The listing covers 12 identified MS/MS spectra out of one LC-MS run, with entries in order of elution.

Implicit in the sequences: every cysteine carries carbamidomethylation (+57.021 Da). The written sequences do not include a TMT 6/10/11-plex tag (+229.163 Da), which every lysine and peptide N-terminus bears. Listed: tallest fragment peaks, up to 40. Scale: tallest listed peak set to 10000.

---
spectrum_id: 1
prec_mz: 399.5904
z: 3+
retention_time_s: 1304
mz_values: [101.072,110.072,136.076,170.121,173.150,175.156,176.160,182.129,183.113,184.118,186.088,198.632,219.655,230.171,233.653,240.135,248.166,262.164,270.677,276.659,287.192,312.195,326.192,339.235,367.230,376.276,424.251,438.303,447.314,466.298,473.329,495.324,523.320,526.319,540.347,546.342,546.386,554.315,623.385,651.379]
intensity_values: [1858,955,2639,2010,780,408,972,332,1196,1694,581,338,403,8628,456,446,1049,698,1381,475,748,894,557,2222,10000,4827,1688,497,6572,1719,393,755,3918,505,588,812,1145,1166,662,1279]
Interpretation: HVGQVAK - 99%
Mass error: +4.2 ppm
Explained intensity: 72%
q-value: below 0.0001
Fragment annotation:
m/z 101.072: Imm-Q
m/z 110.072: Imm-H
m/z 184.118: b1++
m/z 186.088: internal GQ
m/z 230.171: cleaved tag
m/z 233.653: b2++
m/z 262.164: b3++
m/z 326.192: b4++
m/z 339.235: a1
m/z 367.230: b1
m/z 376.276: y1
m/z 438.303: a2
m/z 447.314: y2
m/z 466.298: b2
m/z 495.324: a3
m/z 523.320: b3
m/z 546.386: y3
m/z 623.385: a4
m/z 651.379: b4

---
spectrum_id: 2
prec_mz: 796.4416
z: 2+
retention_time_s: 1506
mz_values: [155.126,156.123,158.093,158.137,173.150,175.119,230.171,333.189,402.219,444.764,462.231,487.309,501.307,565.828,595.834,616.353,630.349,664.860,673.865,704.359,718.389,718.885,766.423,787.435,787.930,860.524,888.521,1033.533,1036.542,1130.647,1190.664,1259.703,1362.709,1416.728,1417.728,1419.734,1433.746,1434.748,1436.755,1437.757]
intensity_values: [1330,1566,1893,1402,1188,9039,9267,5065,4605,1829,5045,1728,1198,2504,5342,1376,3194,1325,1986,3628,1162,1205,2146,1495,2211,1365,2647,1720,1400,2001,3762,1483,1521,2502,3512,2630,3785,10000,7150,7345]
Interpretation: GDKEIEESAR - 99%
Mass error: +4.2 ppm
Explained intensity: 55%
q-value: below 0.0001
Fragment annotation:
m/z 158.093: y1-NH3
m/z 175.119: y1
m/z 230.171: cleaved tag
m/z 333.189: y3
m/z 402.219: b2
m/z 462.231: y4
m/z 487.309: internal KE
m/z 501.307: b5++
m/z 565.828: b6++
m/z 595.834: y8++
m/z 630.349: b7++
m/z 664.860: b8-H2O++
m/z 673.865: b8++
m/z 704.359: y6
m/z 787.435: p-H2O++
m/z 787.930: p-NH3++
m/z 860.524: a4
m/z 888.521: b4
m/z 1130.647: b6
m/z 1190.664: y8

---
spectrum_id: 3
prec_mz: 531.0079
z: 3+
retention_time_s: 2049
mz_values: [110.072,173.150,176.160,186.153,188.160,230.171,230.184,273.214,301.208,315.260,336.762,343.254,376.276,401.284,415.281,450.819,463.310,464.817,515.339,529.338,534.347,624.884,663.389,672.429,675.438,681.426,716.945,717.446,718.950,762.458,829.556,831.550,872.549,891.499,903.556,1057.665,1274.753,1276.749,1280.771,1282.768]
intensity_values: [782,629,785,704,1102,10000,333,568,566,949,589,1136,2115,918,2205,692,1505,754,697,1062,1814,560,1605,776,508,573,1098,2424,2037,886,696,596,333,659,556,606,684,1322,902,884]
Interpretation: LKEVEASK - 99%
Mass error: +3.6 ppm
Explained intensity: 56%
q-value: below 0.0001
Fragment annotation:
m/z 230.171: cleaved tag
m/z 315.260: a1
m/z 343.254: b1
m/z 376.276: y1
m/z 415.281: b3++
m/z 463.310: y2
m/z 464.817: b4++
m/z 529.338: b5++
m/z 534.347: y3
m/z 624.884: y7++
m/z 663.389: y4
m/z 762.458: y5
m/z 829.556: b3
m/z 891.499: y6
m/z 1057.665: b5

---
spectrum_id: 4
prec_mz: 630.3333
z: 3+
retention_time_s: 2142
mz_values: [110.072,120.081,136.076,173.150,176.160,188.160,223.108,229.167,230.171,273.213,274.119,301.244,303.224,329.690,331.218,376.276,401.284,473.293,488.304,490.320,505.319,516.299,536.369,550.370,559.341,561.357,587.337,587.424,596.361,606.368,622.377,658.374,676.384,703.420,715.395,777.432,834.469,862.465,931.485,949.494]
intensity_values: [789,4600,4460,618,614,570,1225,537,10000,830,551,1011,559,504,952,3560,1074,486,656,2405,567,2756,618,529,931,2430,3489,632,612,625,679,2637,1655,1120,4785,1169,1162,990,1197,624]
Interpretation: TGQAAGFSYTDANK - 99%
Mass error: +2.6 ppm
Explained intensity: 80%
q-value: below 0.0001
Fragment annotation:
m/z 120.081: Imm-F
m/z 136.076: Imm-Y
m/z 230.171: cleaved tag
m/z 303.224: a1
m/z 329.690: y4-H2O++
m/z 331.218: b1
m/z 376.276: y1
m/z 473.293: y2-NH3
m/z 488.304: a3
m/z 490.320: y2
m/z 516.299: b3
m/z 559.341: a4
m/z 561.357: y3
m/z 587.337: b4
m/z 658.374: b5
m/z 676.384: y4
m/z 715.395: b6
m/z 777.432: y5
m/z 834.469: a7
m/z 862.465: b7
m/z 931.485: b8-H2O
m/z 949.494: b8

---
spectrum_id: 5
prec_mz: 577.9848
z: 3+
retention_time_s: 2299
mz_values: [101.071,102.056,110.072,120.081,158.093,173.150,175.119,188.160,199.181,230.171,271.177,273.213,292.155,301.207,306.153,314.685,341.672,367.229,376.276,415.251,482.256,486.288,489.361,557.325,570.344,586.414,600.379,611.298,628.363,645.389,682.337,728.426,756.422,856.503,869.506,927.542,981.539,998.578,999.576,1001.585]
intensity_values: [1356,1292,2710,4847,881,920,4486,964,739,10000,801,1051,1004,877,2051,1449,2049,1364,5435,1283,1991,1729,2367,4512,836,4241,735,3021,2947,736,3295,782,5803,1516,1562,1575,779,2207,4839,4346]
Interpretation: HDEAFSTEPLK - 99%
Mass error: +4.7 ppm
Explained intensity: 47%
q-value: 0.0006
Fragment annotation:
m/z 102.056: Imm-E
m/z 110.072: Imm-H
m/z 120.081: Imm-F
m/z 230.171: cleaved tag
m/z 306.153: b3++
m/z 341.672: b4++
m/z 367.229: b1
m/z 376.276: y1
m/z 482.256: b2
m/z 489.361: y2
m/z 586.414: y3
m/z 611.298: b3
m/z 682.337: b4

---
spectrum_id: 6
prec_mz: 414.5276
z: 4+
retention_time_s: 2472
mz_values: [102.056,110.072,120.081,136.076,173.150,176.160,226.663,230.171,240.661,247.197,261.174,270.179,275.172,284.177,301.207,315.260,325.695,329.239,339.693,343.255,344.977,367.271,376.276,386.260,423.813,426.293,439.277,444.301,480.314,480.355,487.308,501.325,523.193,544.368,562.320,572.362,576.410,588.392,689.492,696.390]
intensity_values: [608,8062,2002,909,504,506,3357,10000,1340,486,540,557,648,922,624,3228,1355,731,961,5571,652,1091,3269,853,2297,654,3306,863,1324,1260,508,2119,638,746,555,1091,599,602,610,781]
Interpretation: IHSEILKK - 99%
Mass error: +3.8 ppm
Explained intensity: 63%
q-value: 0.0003
Fragment annotation:
m/z 102.056: Imm-E
m/z 110.072: Imm-H
m/z 230.171: cleaved tag
m/z 240.661: b2++
m/z 275.172: b3-H2O++
m/z 284.177: b3++
m/z 315.260: a1
m/z 339.693: b4-H2O++
m/z 343.255: b1
m/z 367.271: y2++
m/z 376.276: y1
m/z 423.813: y3++
m/z 480.314: b2
m/z 480.355: y4++
m/z 588.392: y6++
m/z 696.390: b4

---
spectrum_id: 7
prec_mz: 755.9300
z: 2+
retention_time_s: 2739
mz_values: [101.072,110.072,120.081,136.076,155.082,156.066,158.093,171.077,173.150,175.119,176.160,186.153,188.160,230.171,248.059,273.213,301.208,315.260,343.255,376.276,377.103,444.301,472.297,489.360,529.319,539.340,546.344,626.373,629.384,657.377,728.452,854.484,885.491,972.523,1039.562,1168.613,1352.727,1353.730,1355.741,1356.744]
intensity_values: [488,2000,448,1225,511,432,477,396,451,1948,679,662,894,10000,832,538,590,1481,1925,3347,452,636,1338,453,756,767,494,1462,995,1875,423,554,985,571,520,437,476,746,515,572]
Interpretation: LEGQVESYK - 99%
Mass error: +0.7 ppm
Explained intensity: 66%
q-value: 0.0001
Fragment annotation:
m/z 101.072: Imm-Q
m/z 136.076: Imm-Y
m/z 230.171: cleaved tag
m/z 315.260: a1
m/z 343.255: b1
m/z 376.276: y1
m/z 444.301: a2
m/z 472.297: b2
m/z 529.319: b3
m/z 539.340: y2
m/z 626.373: y3
m/z 629.384: a4
m/z 657.377: b4
m/z 854.484: y5
m/z 885.491: b6
m/z 972.523: b7
m/z 1039.562: y7
m/z 1168.613: y8

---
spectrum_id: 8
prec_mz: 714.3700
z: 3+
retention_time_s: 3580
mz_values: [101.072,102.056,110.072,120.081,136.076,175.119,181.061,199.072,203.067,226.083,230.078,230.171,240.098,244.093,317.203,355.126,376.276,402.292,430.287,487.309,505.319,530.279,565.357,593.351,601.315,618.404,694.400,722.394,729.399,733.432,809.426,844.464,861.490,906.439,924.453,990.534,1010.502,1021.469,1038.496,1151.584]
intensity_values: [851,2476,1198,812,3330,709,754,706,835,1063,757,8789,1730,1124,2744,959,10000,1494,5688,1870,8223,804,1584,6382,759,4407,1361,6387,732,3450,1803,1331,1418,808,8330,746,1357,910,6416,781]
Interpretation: SLYESDNLEQDLEK - 90%
Mass error: -2.8 ppm
Explained intensity: 90%
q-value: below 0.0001
Fragment annotation:
m/z 101.072: Imm-Q
m/z 102.056: Imm-E
m/z 136.076: Imm-Y
m/z 203.067: internal SD
m/z 230.078: internal DN
m/z 230.171: cleaved tag
m/z 244.093: internal QD
m/z 317.203: b1
m/z 376.276: y1
m/z 402.292: a2
m/z 430.287: b2
m/z 487.309: y2-H2O
m/z 505.319: y2
m/z 565.357: a3
m/z 593.351: b3
m/z 618.404: y3
m/z 694.400: a4
m/z 722.394: b4
m/z 733.432: y4
m/z 809.426: b5
m/z 844.464: y5-NH3
m/z 861.490: y5
m/z 906.439: b6-H2O
m/z 924.453: b6
m/z 990.534: y6
m/z 1010.502: a7
m/z 1021.469: b7-NH3
m/z 1038.496: b7
m/z 1151.584: b8

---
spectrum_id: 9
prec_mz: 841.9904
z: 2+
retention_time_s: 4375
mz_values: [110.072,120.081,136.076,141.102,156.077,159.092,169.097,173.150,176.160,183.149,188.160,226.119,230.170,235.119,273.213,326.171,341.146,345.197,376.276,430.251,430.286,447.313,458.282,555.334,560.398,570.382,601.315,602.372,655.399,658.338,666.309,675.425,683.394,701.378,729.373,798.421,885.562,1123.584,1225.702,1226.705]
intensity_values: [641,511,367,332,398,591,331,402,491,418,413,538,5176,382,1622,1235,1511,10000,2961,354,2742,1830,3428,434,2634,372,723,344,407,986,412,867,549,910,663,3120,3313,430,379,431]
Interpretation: DLPQDPLDLAK - 99%
Mass error: +0.4 ppm
Explained intensity: 79%
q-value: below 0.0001
Fragment annotation:
m/z 226.119: internal PQ
m/z 230.170: cleaved tag
m/z 326.171: internal DPL
m/z 341.146: internal PQD
m/z 345.197: b1
m/z 376.276: y1
m/z 430.286: a2
m/z 447.313: y2
m/z 458.282: b2
m/z 555.334: b3
m/z 560.398: y3
m/z 655.399: a4
m/z 666.309: internal PQDPLD
m/z 675.425: y4
m/z 683.394: b4
m/z 798.421: b5
m/z 885.562: y6
m/z 1123.584: b8
m/z 1225.702: y9
m/z 1226.705: y9 M+1

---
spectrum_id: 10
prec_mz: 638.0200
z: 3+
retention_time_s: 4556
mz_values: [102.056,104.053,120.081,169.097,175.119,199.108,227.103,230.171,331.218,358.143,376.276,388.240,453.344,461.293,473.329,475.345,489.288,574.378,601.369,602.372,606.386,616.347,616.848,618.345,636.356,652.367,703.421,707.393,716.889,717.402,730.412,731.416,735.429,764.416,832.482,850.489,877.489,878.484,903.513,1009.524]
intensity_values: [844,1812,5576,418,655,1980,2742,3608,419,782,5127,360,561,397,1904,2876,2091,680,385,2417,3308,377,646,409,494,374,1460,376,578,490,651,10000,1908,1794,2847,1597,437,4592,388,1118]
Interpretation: TGTLEFMAPEMVK - 99%
Mass error: +6.8 ppm
Explained intensity: 85%
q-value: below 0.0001
Fragment annotation:
m/z 102.056: Imm-E
m/z 104.053: Imm-M
m/z 120.081: Imm-F
m/z 169.097: internal AP
m/z 199.108: internal PE-CO
m/z 227.103: internal PE
m/z 230.171: cleaved tag
m/z 331.218: b1
m/z 358.143: internal PEM
m/z 376.276: y1
m/z 388.240: b2
m/z 461.293: a3
m/z 475.345: y2
m/z 489.288: b3
m/z 574.378: a4
m/z 602.372: b4
m/z 606.386: y3
m/z 703.421: a5
m/z 731.416: b5
m/z 735.429: y4
m/z 832.482: y5
m/z 850.489: a6
m/z 878.484: b6
m/z 903.513: y6
m/z 1009.524: b7

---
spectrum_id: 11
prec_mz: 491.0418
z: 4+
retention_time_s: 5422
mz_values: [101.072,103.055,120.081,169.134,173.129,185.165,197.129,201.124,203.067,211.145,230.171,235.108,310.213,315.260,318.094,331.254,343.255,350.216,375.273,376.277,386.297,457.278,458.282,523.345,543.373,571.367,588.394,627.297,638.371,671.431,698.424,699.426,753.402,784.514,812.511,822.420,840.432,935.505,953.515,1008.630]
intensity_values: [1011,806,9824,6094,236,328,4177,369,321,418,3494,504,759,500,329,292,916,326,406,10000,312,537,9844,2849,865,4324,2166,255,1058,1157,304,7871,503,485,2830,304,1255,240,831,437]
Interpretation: LDIQLPVISDDFK - 99%
Mass error: +4.8 ppm
Explained intensity: 92%
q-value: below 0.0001
Fragment annotation:
m/z 101.072: Imm-Q
m/z 120.081: Imm-F
m/z 169.134: internal PV-CO
m/z 173.129: internal IS-CO
m/z 197.129: internal PV
m/z 201.124: internal IS
m/z 203.067: internal SD
m/z 211.145: internal LP
m/z 230.171: cleaved tag
m/z 310.213: internal LPV
m/z 315.260: a1
m/z 318.094: internal SDD
m/z 343.255: b1
m/z 376.277: y1
m/z 458.282: b2
m/z 523.345: y2
m/z 543.373: a3
m/z 571.367: b3
m/z 627.297: internal PVISDD
m/z 638.371: y3
m/z 671.431: a4
m/z 699.426: b4
m/z 753.402: y4
m/z 784.514: a5
m/z 812.511: b5
m/z 822.420: y5-H2O
m/z 840.432: y5
m/z 935.505: y6-H2O
m/z 953.515: y6
m/z 1008.630: b7

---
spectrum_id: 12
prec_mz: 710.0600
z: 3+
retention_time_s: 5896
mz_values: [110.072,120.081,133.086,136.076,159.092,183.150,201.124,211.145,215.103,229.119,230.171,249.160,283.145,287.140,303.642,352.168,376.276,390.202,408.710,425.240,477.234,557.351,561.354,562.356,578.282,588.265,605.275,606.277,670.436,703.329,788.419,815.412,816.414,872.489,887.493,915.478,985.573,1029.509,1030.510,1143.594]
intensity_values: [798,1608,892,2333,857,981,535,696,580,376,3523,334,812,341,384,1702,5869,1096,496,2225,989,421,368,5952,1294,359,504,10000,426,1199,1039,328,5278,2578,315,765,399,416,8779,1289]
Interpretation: CSEPLVDLIYFWK - 99%
Mass error: +4.8 ppm
Explained intensity: 88%
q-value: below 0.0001
Fragment annotation:
m/z 120.081: Imm-F
m/z 136.076: Imm-Y
m/z 159.092: Imm-W
m/z 183.150: internal PL-CO
m/z 201.124: internal DL-CO
m/z 211.145: internal PL
m/z 215.103: internal VD
m/z 229.119: internal DL
m/z 230.171: cleaved tag
m/z 376.276: y1
m/z 390.202: b1
m/z 425.240: internal PLVD
m/z 477.234: b2
m/z 562.356: y2
m/z 578.282: a3
m/z 588.265: b3-H2O
m/z 606.277: b3
m/z 703.329: b4
m/z 788.419: a5
m/z 816.414: b5
m/z 872.489: y4
m/z 887.493: a6
m/z 915.478: b6
m/z 985.573: y5
m/z 1030.510: b7
m/z 1143.594: b8

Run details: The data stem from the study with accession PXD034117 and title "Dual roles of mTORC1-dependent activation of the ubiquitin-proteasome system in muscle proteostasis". The sample under study is from Mus musculus. Recorded for this sample: material: skeletal muscle. The peptides come from proteins digested with trypsin. The mass spectrometer used for acquisition was Q Exactive HF.